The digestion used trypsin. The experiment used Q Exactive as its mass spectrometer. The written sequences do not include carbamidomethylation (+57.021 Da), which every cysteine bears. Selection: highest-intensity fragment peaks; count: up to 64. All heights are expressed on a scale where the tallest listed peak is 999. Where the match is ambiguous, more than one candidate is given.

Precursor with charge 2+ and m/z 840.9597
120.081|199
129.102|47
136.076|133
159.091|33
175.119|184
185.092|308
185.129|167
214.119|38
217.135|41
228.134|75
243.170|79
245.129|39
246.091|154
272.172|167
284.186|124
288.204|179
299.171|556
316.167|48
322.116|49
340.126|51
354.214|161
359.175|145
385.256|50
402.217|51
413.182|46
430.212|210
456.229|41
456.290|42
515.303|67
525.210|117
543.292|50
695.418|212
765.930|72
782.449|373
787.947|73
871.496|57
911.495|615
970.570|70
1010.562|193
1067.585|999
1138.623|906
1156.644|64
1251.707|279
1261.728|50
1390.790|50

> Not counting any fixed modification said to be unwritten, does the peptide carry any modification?
The answer is no.

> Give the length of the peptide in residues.
17 residues long.

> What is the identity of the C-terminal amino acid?
The residue is arginine (R).

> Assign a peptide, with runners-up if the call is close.
ALNMLAGVESPAAALPR
Probability correct: 99%

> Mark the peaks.
| m/z | ion |
|---|---|
| 175.119 | y1 |
| 272.172 | y2 |
| 385.256 | y3 |
| 456.290 | y4 |
| 695.418 | y7 |
| 782.449 | y8 |
| 911.495 | y9 |
| 1010.562 | y10 |
| 1067.585 | y11 |
| 1138.623 | y12 |
| 1251.707 | y13 |
| 185.129 | b2 |
| 299.171 | b3 |
| 430.212 | b4 |
| 543.292 | b5 |
| 413.182 | b4-NH3 |
| 402.217 | a4 |
| 515.303 | a5 |
| 185.092 | internal SP |
| 214.119 | internal AAA |
| 228.134 | internal LN |
| 246.091 | internal NM |
| 316.167 | internal MLA |
| 359.175 | internal LNM |
Probably co-isolated: SDHNAWVQAVVADLR, charge 2, m/z 840.93; its peaks: y2 288.204, b3 340.126, y8 871.496, y9 970.570, y10 1156.644